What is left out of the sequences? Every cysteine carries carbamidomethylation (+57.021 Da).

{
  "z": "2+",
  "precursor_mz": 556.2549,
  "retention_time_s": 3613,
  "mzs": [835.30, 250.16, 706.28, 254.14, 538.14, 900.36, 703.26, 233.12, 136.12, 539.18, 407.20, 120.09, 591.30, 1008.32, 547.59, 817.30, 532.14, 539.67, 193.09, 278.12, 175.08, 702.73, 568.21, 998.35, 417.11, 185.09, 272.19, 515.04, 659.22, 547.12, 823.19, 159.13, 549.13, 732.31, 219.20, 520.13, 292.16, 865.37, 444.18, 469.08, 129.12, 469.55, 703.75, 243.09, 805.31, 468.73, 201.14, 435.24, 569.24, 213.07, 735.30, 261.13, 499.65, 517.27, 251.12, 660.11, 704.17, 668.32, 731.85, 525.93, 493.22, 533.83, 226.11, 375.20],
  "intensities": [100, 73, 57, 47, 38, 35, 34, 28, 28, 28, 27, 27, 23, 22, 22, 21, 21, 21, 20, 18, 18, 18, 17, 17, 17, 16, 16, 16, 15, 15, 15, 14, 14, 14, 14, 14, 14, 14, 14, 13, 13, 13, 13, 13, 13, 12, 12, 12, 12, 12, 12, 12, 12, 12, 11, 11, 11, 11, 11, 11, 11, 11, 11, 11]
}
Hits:
1) ASIYQNQNSS, probability 0.99
Molecular formula: C45H70N14O19
Error: +1.0 ppm
Bond coverage: 5 of 9
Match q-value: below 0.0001
Protein match: Zinc finger protein ubi-d4 (Dpf2, Q61103)
Protein positions: 382-391
Measured neutral mass: 1110.495 Da
Order not shown by the fragments: A1-S2, Y4-Q5, N6-Q7
Interpreted peaks:
136.12  immonium Y
159.13  b2
175.08  y2-H2O
193.09  y2
254.14  b3-H2O
272.19  b3
407.20  a4
417.11  b4-H2O or y4-H2O
435.24  b4 or y4
547.59  parent-H2O(2+)
549.13  y5
659.22  b6-H2O or y6-H2O
805.31  b7

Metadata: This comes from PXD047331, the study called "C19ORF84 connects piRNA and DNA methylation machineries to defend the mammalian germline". The sample was sourced from Mus musculus. Protease for the digest: trypsin. Instrument: Orbitrap Fusion Lumos; fragmentation: HCD. Expect fragment mass errors of up to 0.5 m/z.